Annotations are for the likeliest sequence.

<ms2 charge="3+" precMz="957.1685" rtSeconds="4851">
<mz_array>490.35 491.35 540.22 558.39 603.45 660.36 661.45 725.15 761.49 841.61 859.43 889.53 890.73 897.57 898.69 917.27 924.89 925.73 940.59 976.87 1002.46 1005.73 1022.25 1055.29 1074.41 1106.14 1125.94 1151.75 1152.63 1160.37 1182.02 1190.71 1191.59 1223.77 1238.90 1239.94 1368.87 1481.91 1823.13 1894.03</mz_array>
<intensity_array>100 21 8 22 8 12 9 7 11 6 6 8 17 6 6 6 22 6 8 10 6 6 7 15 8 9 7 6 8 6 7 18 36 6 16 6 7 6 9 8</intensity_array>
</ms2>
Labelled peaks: 490.35 y4, 603.45 y5, 660.36 y6, 761.49 y7, 889.53 y9, 976.87 y10, 558.39 b6, 1368.87 b14, 1481.91 b15, 841.61 b17^2, 890.73 b18^2, 1894.03 b19, 1055.29 b22^2, 1190.71 b25^2, 1238.90 b26^2, 540.22 b6-18, 491.35 y4 isotope
Suggested sequence: QGDSAVPAVVGEEEIAEVLSGATGIPVFK
Estimated confidence: probable
Modifications: none
Chemical formula: C127H205N31O44
Calculated monoisotopic mass: 2868.4757 Da
Intensity explained: 59%
Bond coverage: 12 of 28
Residues the ladder does not order: Q1-V6, P7-E14, A16-E17, G21-A22, V27-K29

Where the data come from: The origin of the sample is Cutibacterium granulosum DSM 20700. The digest was prepared with trypsin. Fragmentation was carried out by CID, with Orbitrap Fusion Lumos as the instrument. Fragments were measured at unit resolution, so match them within 0.5 m/z.